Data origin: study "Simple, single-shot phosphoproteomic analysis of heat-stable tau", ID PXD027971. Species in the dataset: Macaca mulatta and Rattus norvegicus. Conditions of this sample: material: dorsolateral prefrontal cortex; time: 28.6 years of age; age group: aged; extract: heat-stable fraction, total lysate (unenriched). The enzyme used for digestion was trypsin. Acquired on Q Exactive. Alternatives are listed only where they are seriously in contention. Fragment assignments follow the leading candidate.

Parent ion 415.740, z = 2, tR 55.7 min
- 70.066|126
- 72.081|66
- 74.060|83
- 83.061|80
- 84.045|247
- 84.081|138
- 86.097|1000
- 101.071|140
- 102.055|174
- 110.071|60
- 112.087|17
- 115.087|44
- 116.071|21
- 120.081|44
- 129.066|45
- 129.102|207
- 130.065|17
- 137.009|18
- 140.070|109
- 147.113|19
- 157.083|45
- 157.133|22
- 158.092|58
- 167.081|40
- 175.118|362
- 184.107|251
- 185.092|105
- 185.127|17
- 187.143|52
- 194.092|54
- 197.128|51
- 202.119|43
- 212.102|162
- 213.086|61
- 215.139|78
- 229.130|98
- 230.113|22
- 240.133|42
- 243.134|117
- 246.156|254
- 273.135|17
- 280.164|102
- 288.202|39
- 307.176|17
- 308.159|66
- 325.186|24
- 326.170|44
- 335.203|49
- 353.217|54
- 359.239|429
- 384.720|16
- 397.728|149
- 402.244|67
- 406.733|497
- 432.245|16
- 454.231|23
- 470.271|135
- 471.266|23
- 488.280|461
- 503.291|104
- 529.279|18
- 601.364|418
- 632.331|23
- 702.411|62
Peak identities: 175.118 -> y1; 246.156 -> y2; 359.239 -> y3; 488.280 -> y4; 601.364 -> y5; 702.411 -> y6; 230.113 -> b2; 158.092 -> y1-17; 229.130 -> y2-17; 470.271 -> y4-18; 212.102 -> b2-18; 213.086 -> b2-17; 325.186 -> b3-18; 326.170 -> b3-17; 454.231 -> b4-18; 101.071 -> a1; 202.119 -> a2; 406.733 -> prec-18^2+; 157.133 -> int. LA-28; 185.127 -> int. LA; 187.143 -> int. TL-28; 197.128 -> int. TL-18; 215.139 -> int. TL; 243.134 -> int. LE; 74.060 -> immonium T; 84.045 -> immonium E-18; 86.097 -> immonium L/I; 102.055 -> immonium E; 112.087 -> immonium R-17
Call: QTLELAR
P(correct): 0.75
Other contenders: QTLEIAR 0.25